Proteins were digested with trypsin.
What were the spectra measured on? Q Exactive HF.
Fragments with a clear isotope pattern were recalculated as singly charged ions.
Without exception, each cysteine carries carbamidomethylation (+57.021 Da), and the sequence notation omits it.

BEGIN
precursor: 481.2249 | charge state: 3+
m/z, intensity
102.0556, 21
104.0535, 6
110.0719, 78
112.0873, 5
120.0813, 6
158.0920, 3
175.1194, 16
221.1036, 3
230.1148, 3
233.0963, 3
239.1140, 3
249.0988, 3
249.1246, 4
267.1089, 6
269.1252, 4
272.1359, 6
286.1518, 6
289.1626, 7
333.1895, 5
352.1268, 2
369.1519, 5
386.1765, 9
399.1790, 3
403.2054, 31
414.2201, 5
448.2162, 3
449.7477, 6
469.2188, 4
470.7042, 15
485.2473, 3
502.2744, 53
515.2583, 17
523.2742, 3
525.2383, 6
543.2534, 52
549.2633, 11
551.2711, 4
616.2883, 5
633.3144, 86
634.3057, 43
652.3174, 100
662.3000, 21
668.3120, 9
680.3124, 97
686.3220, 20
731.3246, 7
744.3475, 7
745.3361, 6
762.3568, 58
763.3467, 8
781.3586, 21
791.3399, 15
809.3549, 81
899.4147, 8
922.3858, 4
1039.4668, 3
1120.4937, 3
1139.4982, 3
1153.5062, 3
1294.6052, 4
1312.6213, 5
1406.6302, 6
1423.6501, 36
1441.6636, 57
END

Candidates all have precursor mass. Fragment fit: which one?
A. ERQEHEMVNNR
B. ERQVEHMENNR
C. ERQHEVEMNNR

A
Counting the matched b and y ions gives 15 for A, 7 for B and 10 for C.

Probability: 0.99
Annotation: {"102.0556": "a1", "104.0535": "immonium M", "110.0719": "immonium H", "112.0873": "immonium R-NH3", "158.0920": "y1-NH3", "175.1194": "y1", "239.1140": "int(EH-CO)", "249.0988": "int(EH-H2O)", "267.1089": "int(EH)", "269.1252": "b2-NH3", "272.1359": "y2-NH3", "286.1518": "b2", "289.1626": "y2", "386.1765": "y3-NH3", "403.2054": "y3", "470.7042": "b7 2+", "485.2473": "y4-NH3", "502.2744": "y4", "515.2583": "a4", "525.2383": "b4-H2O", "543.2534": "b4", "551.2711": "int(RQEH)", "616.2883": "y5-NH3", "633.3144": "y5", "652.3174": "a5", "662.3000": "b5-H2O", "680.3124": "b5", "744.3475": "y6-H2O", "745.3361": "y6-NH3", "762.3568": "y6", "781.3586": "a6", "791.3399": "b6-H2O", "809.3549": "b6", "899.4147": "y7", "922.3858": "b7-H2O", "1039.4668": "b8", "1139.4982": "y9-NH3", "1153.5062": "b9", "1294.6052": "y10-H2O", "1312.6213": "y10", "1441.6636": "precursor"}